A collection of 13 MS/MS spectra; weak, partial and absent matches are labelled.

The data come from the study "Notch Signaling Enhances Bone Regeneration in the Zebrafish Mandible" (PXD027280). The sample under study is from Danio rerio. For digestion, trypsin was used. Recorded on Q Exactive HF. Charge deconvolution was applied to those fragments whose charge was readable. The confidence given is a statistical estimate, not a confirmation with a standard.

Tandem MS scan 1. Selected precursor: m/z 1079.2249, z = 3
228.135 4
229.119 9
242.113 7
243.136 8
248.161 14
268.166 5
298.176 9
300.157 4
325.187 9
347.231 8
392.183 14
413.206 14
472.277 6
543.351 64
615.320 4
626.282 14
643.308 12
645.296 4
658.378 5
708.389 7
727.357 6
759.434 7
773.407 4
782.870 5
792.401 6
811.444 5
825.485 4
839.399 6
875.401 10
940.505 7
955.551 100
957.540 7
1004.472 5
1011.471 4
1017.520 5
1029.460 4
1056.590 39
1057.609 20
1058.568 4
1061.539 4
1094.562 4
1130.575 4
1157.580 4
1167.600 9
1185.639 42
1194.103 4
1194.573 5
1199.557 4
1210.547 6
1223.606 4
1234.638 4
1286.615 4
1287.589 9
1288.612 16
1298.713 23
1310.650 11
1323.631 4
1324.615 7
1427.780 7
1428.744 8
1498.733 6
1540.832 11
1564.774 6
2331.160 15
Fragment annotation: [(243.136, "int LE"), (248.161, "y2"), (298.176, "int TPV"), (347.231, "y3"), (413.206, "int PVTD"), (543.351, "y5"), (626.282, "b7-NH3"), (643.308, "b7"), (658.378, "y6"), (759.434, "y7"), (875.401, "b9"), (955.551, "y9"), (1029.460, "b11-H2O"), (1056.590, "y10"), (1185.639, "y11"), (1210.547, "b12"), (1298.713, "y12"), (1323.631, "b13"), (1427.780, "y13"), (1540.832, "y14")]
Top candidate: GGVTDNVTMTAYITASLLELETPVTDPVVTK, probability 99%
PTMs: none
Precursor mass error: -1.6 ppm

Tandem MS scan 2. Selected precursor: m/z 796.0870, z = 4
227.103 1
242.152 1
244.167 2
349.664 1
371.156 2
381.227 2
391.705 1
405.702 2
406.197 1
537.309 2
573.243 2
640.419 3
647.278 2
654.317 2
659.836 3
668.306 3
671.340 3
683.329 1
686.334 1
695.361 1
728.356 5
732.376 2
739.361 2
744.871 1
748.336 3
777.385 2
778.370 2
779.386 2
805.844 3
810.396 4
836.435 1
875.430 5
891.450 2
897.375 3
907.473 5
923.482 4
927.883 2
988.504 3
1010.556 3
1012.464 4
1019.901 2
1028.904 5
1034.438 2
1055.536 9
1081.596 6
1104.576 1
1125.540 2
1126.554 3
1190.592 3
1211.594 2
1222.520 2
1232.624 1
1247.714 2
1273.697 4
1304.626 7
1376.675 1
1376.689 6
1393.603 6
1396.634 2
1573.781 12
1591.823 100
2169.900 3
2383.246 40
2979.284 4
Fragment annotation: [(647.278, "y11^2"), (668.306, "y5"), (748.336, "y13^2"), (805.844, "y14^2"), (897.375, "y7"), (927.883, "y16^2"), (1012.464, "b8"), (1019.901, "y18-H2O^2"), (1028.904, "y18^2"), (1034.438, "y8"), (1125.540, "b9"), (1222.520, "y10"), (2169.900, "y19"), (2979.284, "y25")]
Top candidate: SDPEFHWLISDDEDTTASTHNDNTYDR, probability 90%
PTMs: none
Precursor mass error: +0.3 ppm

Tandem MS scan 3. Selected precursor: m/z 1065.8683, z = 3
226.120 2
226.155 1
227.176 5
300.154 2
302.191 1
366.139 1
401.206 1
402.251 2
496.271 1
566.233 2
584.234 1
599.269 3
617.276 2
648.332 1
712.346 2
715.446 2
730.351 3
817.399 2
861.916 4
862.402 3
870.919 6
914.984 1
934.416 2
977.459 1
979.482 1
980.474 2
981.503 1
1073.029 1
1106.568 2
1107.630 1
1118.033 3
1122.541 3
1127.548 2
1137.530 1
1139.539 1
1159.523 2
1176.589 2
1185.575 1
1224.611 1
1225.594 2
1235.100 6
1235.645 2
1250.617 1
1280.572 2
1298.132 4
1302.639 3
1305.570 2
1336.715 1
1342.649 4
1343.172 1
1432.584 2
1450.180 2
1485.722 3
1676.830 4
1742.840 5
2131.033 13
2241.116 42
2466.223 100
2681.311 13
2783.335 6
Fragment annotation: [(226.120, "int PQ"), (227.176, "b2"), (300.154, "int LAD"), (401.206, "int LADT"), (496.271, "b5-H2O"), (712.346, "b7-H2O"), (730.351, "b7"), (914.984, "y17^2"), (979.482, "y18^2"), (1176.589, "y22-NH3^2"), (1224.611, "y23-H2O^2"), (1298.132, "y24^2"), (1342.649, "y12-NH3"), (2241.116, "y21"), (2466.223, "y23"), (2783.335, "y26")]
Top candidate: ILADTSEPQPGEETLAALTAGDRVPWAC(+57.02)AR, probability 60%

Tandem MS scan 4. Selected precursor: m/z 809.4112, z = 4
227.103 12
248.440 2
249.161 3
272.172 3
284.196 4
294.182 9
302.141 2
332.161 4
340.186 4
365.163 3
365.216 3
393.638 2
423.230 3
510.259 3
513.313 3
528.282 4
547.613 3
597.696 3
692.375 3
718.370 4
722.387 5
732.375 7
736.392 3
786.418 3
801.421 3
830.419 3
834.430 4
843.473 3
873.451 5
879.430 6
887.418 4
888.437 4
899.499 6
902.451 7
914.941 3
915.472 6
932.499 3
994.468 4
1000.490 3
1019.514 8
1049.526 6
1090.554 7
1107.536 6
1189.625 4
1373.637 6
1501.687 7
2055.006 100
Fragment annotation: [(227.103, "int PE"), (294.182, "y2"), (332.161, "int SFP"), (340.186, "int IPE"), (365.216, "y3"), (528.282, "y4"), (718.370, "b7-H2O"), (736.392, "b7"), (879.430, "y7"), (902.451, "b9-H2O"), (994.468, "y8"), (1019.514, "y18-NH3^2"), (1049.526, "b10-H2O"), (1107.536, "y9"), (1373.637, "y11"), (1501.687, "y13"), (2055.006, "y18")]
Top candidate: VTSLTSFPSFIPEITIGAHELDSTYYAFK, probability 90%
PTMs: none
Precursor mass error: -0.5 ppm

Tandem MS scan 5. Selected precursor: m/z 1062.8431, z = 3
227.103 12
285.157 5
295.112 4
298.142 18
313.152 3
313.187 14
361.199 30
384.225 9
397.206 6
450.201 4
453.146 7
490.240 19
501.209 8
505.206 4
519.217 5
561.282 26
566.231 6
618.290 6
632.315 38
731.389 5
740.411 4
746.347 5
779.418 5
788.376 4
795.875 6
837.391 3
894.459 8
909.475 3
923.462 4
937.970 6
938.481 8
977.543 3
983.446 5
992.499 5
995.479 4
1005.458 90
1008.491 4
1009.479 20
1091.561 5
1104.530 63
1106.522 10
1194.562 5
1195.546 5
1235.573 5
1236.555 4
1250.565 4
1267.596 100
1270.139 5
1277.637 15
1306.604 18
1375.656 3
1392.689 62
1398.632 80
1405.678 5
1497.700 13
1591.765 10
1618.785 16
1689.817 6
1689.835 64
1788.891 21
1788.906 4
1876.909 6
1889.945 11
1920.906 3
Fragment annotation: [(227.103, "int PE"), (285.157, "int VNA"), (295.112, "int MY"), (298.142, "int PEA"), (313.187, "b3"), (361.199, "y2"), (384.225, "b4"), (397.206, "int PEAV"), (490.240, "y3"), (561.282, "y4"), (632.315, "y5"), (731.389, "y6"), (1005.458, "y8"), (1104.530, "y9"), (1250.565, "y10-NH3"), (1267.596, "y10"), (1375.656, "b13-NH3"), (1392.689, "b13"), (1398.632, "y11"), (1497.700, "y12"), (1618.785, "b15"), (1689.817, "b16"), (1788.891, "b17")]
Top candidate: VVNAPIFHVNADDPEAVMYVC(+57.02)NVAAEWR, probability 99%
PTMs: carbamidomethylation on C21
Precursor mass error: +0.4 ppm

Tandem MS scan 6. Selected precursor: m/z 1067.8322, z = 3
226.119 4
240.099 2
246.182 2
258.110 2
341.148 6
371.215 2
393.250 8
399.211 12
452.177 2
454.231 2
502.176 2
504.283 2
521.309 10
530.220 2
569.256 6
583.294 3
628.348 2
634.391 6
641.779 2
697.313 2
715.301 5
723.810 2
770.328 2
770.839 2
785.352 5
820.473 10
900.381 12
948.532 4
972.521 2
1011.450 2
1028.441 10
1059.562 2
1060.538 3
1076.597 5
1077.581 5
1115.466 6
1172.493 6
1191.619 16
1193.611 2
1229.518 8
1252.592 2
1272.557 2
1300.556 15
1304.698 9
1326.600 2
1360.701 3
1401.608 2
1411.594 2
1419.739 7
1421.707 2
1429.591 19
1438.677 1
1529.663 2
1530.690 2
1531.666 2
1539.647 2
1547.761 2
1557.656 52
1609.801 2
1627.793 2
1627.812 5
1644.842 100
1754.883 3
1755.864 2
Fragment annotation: [(226.119, "int QP"), (240.099, "int EQ-H2O"), (246.182, "y2"), (258.110, "int EQ"), (341.148, "int PQD"), (371.215, "a5"), (393.250, "y3"), (399.211, "b5"), (454.231, "int PQDL"), (502.176, "int PSSDD"), (504.283, "y4-NH3"), (521.309, "y4"), (569.256, "int PQDLD"), (583.294, "b7"), (634.391, "y5"), (641.779, "b15-H2O^2"), (697.313, "int PQDLDQ"), (715.301, "b16^2"), (770.328, "b17-H2O^2"), (785.352, "b9"), (820.473, "y6"), (900.381, "b10"), (948.532, "y7"), (1028.441, "b11"), (1059.562, "y8-NH3"), (1076.597, "y8"), (1115.466, "b12"), (1172.493, "b13"), (1191.619, "y9"), (1229.518, "b14"), (1272.557, "a15"), (1300.556, "b15"), (1304.698, "y10"), (1401.608, "a16"), (1411.594, "b16-H2O"), (1419.739, "y11"), (1429.591, "b16"), (1529.663, "a17"), (1539.647, "b17-H2O"), (1557.656, "b17"), (1627.812, "y13-NH3"), (1644.842, "y13"), (1754.883, "y14-H2O"), (1755.864, "y14-NH3")]
Top candidate: GRGGAPSSDDQSGGAEQPQDLDQQWLQFVK, probability 99%
PTMs: none
Precursor mass error: -0.4 ppm

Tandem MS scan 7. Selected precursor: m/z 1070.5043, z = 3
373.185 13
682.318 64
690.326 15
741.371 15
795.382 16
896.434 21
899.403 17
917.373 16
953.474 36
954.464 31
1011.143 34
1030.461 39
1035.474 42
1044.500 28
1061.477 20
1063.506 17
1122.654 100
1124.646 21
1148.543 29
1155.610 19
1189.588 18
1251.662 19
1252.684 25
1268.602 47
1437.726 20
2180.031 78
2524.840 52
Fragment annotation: [(682.318, "y6"), (896.434, "y8"), (917.373, "b8"), (953.474, "y9"), (1030.461, "b9"), (1268.602, "y12"), (2180.031, "y21")]
Top candidate: ETDILDDDLPISQEGNSVDSLGTLSSFEGR, probability 60%

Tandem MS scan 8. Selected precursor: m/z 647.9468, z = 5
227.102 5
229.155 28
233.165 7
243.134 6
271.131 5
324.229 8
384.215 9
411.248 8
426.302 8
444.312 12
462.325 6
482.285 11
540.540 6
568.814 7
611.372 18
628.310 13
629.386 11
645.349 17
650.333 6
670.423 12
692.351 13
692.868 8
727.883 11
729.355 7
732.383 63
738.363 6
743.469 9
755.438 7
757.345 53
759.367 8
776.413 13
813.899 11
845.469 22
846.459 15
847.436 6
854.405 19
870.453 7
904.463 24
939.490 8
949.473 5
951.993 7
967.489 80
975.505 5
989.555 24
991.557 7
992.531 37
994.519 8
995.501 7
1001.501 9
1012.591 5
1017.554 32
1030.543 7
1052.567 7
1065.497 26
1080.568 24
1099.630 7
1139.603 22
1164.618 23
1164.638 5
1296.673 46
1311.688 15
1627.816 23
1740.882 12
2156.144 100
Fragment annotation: [(227.102, "int EP"), (324.229, "int PLL"), (411.248, "y3"), (482.285, "y4"), (628.310, "b6"), (645.349, "y5"), (729.355, "a7"), (732.383, "y6"), (757.345, "b7"), (845.469, "y7"), (854.405, "b8"), (939.490, "a9"), (949.473, "b9-H2O"), (951.993, "y16^2"), (967.489, "b9"), (975.505, "y8-NH3"), (992.531, "y8"), (1080.568, "b10"), (1139.603, "y9"), (2156.144, "y19")]
Top candidate: ERGGVEEPLLPGVGLTHNQLFFLSYAHVR, probability 90%
PTMs: none
Precursor mass error: +1.2 ppm

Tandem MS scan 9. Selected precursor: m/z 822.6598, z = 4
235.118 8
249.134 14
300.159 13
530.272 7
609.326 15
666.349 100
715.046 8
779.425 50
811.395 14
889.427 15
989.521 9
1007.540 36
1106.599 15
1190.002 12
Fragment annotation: [(609.326, "y5"), (666.349, "y6"), (779.425, "y7"), (989.521, "y9-H2O"), (1007.540, "y9"), (1106.599, "y10")]
Top candidate: MFQSTAGSGGVQEDALMAVSTLVEVLGSDFLK, probability 60%

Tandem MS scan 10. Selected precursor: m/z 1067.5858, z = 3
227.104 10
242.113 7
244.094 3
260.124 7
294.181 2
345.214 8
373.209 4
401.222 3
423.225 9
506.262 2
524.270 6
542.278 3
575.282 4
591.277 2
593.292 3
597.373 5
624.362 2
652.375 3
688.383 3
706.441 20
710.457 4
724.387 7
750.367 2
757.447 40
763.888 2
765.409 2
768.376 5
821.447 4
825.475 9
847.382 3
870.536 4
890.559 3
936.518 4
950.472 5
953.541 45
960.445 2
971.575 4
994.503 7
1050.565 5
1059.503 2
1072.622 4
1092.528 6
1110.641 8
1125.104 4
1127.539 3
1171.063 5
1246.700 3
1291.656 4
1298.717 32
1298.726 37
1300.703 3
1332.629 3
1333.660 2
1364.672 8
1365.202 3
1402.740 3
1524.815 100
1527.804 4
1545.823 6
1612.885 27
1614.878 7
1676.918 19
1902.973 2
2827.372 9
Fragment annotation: [(227.104, "int PE"), (244.094, "int DQ"), (294.181, "int PPV"), (423.225, "int PPVE"), (524.270, "int PPVET"), (542.278, "int PETTI"), (597.373, "b5"), (688.383, "b12^2"), (710.457, "b6"), (757.447, "y7"), (825.475, "b7"), (870.536, "y8"), (936.518, "b8-NH3"), (953.541, "b8"), (971.575, "y9"), (1072.622, "y10"), (1246.700, "b11"), (1298.717, "y12"), (1524.815, "y14"), (1527.804, "b28^2"), (1545.823, "b14-H2O"), (1676.918, "b15")]
Top candidate: KLQQVLDQPPVETSLPEPETTIPEAVTIK, probability 90%
PTMs: none
Precursor mass error: +4.0 ppm

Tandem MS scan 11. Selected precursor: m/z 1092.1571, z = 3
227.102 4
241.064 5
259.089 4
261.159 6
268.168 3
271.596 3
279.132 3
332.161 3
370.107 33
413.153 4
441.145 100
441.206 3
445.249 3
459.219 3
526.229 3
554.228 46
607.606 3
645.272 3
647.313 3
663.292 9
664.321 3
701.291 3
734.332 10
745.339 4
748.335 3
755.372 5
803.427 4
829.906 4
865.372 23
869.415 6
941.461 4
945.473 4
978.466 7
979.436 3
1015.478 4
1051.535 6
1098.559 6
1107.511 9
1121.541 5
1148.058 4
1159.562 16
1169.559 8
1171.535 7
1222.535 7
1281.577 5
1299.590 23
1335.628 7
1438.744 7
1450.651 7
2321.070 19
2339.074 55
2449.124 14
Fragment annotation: [(259.089, "b2"), (261.159, "y2"), (268.168, "int PVA"), (459.219, "y4-H2O"), (645.272, "y6-H2O"), (663.292, "y6"), (734.332, "y7"), (865.372, "y8"), (941.461, "b8"), (978.466, "y9"), (979.436, "y18-H2O^2"), (1107.511, "y10"), (1222.535, "y11"), (1281.577, "b12-H2O"), (1299.590, "b12"), (1335.628, "y12"), (1450.651, "y13")]
Top candidate: EEFGDILHATGEPVAEEDIDELMADADTNK, probability 90%
PTMs: none
Precursor mass error: -0.4 ppm

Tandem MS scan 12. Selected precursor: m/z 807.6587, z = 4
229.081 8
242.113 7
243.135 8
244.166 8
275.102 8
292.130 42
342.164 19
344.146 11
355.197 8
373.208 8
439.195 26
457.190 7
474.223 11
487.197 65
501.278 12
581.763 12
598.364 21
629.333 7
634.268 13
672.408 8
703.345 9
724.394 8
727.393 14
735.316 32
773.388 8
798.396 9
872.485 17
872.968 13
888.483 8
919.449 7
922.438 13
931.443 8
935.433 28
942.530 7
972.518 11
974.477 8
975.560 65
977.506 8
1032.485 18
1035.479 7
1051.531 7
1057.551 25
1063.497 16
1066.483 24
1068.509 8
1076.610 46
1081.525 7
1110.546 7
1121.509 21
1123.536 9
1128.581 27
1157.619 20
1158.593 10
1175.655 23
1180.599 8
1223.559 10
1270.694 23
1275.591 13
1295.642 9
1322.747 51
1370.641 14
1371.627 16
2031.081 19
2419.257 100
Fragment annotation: [(242.113, "int SPG"), (243.135, "y6^3"), (244.166, "y2"), (292.130, "int FGS"), (355.197, "y6-H2O^2"), (373.208, "int ITSA"), (598.364, "y5"), (634.268, "b14-NH3^2"), (727.393, "y6"), (798.396, "y23^3"), (872.485, "y16^2"), (922.438, "b10"), (972.518, "y18^2"), (1066.483, "b12"), (1157.619, "y10"), (1270.694, "y11"), (1371.627, "b15"), (2031.081, "y19")]
Top candidate: KSPGFGGFGSSGMSSITSATIITDTIEPEKPK, probability 85%
PTMs: none
Precursor mass error: -0.3 ppm

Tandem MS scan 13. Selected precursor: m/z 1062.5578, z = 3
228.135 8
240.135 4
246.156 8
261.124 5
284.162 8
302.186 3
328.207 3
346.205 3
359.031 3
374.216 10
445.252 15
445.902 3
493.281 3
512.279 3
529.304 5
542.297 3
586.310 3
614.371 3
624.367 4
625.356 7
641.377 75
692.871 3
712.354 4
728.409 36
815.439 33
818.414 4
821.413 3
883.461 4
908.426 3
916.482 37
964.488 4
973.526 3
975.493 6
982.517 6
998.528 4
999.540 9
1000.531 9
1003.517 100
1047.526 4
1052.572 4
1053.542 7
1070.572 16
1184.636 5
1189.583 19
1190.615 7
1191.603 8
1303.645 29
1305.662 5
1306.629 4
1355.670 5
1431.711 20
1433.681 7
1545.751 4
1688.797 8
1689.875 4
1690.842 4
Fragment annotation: [(228.135, "int LN"), (246.156, "y2"), (284.162, "b3-H2O"), (374.216, "y3"), (445.252, "y4"), (512.279, "b5-NH3"), (529.304, "b5"), (624.367, "b6-H2O"), (625.356, "b6-NH3"), (641.377, "y6"), (728.409, "y7"), (815.439, "y8"), (883.461, "b9-NH3"), (916.482, "y9"), (982.517, "b10-NH3"), (999.540, "b10"), (1003.517, "y10"), (1052.572, "b11-H2O"), (1053.542, "b11-NH3"), (1070.572, "b11"), (1189.583, "y11"), (1191.603, "y23-H2O^2"), (1303.645, "y12"), (1431.711, "y13")]
Top candidate: LSTLNISGNVAINSLGSIQNWSTSSPVAQAR, probability 90%
PTMs: none
Precursor mass error: +1.2 ppm